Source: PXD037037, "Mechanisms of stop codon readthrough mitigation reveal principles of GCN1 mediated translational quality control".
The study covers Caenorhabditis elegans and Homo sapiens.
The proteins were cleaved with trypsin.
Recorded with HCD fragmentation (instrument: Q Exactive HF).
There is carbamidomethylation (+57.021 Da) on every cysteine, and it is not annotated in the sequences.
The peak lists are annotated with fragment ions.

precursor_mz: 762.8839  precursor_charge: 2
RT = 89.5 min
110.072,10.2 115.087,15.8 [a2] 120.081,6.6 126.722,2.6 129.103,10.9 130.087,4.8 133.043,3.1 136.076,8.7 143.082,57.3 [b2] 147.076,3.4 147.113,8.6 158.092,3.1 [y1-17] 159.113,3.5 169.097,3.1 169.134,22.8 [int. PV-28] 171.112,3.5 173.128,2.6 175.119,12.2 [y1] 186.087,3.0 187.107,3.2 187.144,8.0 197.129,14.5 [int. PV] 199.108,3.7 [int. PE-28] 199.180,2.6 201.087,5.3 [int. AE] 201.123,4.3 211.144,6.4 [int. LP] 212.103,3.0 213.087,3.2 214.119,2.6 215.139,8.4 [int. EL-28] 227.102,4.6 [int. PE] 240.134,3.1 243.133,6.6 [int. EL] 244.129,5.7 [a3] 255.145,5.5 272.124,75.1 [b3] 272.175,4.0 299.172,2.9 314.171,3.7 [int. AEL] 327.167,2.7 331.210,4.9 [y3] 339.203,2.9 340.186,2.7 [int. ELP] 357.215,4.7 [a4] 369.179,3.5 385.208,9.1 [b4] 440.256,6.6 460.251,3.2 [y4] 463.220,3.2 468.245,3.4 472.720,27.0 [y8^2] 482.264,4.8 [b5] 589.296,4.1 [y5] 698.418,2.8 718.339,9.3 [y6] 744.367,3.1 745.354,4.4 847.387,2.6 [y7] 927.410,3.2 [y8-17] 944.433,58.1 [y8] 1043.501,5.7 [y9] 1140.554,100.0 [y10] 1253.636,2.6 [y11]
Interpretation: AAELPVPEEEEVGR
Posterior probability: 99%
Not ruled out: none close
Modifications: none
Chemical formula: C65H105N17O25
Intensity explained: 76%
Cleavages seen: 11 of 13
Source protein: Calcium-transporting ATPase (mca-2, O76833)
Position in protein: 296-309
Order not shown by the fragments: V12-G13